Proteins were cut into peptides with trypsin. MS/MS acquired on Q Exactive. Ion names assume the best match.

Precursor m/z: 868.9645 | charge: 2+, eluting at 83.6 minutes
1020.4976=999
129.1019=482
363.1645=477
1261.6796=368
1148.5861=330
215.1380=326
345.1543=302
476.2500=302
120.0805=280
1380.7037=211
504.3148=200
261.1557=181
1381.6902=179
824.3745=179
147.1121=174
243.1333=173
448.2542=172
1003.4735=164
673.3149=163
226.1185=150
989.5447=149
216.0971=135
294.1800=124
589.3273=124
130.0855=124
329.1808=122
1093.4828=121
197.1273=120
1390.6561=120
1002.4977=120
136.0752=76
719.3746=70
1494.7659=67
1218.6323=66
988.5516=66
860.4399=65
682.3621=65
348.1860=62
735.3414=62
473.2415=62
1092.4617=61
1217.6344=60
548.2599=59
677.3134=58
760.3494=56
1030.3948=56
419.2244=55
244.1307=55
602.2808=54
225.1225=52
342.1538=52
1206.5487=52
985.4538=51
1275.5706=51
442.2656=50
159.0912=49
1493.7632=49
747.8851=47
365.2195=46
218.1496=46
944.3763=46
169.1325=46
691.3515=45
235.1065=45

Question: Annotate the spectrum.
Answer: 147.1121 y1 +K, 261.1557 y2 +N, 348.1860 y3 +S, 419.2244 y4 +A, 548.2599 y5 +E, 677.3134 y6 +E, 824.3745 y7 +F, 1020.4976 y9 +PV, 1148.5861 y10 +K, 1261.6796 y11 +L, 235.1065 b2 +FS, 363.1645 b3 +Q, 476.2500 b4 +I, 589.3273 b5 +L, 129.1019 y1-H2O, 130.0855 y1-NH3, 244.1307 y2-NH3, 1002.4977 y9-H2O, 1003.4735 y9-NH3, 345.1543 b3-H2O, 448.2542 a4, 860.4399 p-NH3^2, 169.1325 int(PV-CO), 197.1273 int(PV), 216.0971 int(SQ), 329.1808 int(SQI), 442.2656 int(SQIL), 602.2808 int(PVFEE), 673.3149 int(PVFEEA), 120.0805 imm F

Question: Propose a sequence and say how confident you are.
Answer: FSQILKPVFEEASNK
Assignment confidence: 99%

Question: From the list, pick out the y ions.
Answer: y1, y2, y3, y4, y5, y6, y7, y9, y10 and y11.

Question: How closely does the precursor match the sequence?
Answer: The m/z calculates to 868.9645, so the error is 0.0 ppm.